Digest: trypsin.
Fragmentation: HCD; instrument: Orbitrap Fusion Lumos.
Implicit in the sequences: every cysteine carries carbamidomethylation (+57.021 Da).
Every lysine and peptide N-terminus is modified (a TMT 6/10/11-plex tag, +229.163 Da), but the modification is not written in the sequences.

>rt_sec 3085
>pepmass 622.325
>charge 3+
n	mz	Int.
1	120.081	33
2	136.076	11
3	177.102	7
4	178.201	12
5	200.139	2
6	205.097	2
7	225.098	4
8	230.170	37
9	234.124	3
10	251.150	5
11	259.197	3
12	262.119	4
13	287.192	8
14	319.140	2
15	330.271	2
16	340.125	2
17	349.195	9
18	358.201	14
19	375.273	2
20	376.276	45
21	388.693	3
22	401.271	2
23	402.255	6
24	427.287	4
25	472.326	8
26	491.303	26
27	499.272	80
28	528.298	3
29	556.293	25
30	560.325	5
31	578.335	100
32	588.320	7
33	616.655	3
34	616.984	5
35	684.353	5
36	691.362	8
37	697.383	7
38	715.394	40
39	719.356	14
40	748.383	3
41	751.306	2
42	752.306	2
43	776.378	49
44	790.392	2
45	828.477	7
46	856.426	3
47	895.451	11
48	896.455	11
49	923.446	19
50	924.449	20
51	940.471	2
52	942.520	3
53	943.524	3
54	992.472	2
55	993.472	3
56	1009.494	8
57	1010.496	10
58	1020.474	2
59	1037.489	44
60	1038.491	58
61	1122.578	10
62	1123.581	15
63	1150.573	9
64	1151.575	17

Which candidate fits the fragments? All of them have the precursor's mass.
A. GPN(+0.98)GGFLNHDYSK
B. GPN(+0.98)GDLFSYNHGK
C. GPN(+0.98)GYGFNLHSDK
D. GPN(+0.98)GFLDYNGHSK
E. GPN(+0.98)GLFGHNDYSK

Select C (GPN(+0.98)GYGFNLHSDK). Matching the b and y ions to the spectrum gives 4 for A, 4 for B, 15 for C, 4 for D and 4 for E.

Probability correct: 98%
Ion assignments:
- y3, 578.335
- b3, 499.272
- b6, 776.378
- y1, 376.276
- b8, 1037.489
- y4, 715.394
- tag ion, 230.170
- imm(F), 120.081
- y2, 491.303
- b4, 556.293
- b7 isotope, 924.449
- b7, 923.446
- y4²⁺, 358.201
- b5, 719.356
- imm(Y), 136.076
- a7 isotope, 896.455
- a7, 895.451
- a9, 1122.578
- a8 isotope, 1010.496
- y4-H2O²⁺, 349.195
- b9, 1150.573
- a5, 691.362
- b1, 287.192
- a8, 1009.494
- y4-H2O, 697.383
- y5, 828.477
- int. GF-CO, 177.102
- y3-H2O, 560.325
- precursor-NH3³⁺ isotope, 616.984
- int. LH, 251.150
- int. HS, 225.098
- int. FN, 262.119
- int. FN-CO, 234.124
- precursor-NH3³⁺, 616.655
- a6, 748.383
- a1, 259.197
- a4, 528.298
- y6, 942.520
- int. GF, 205.097
- int. GFN, 319.140
- int. HSD, 340.125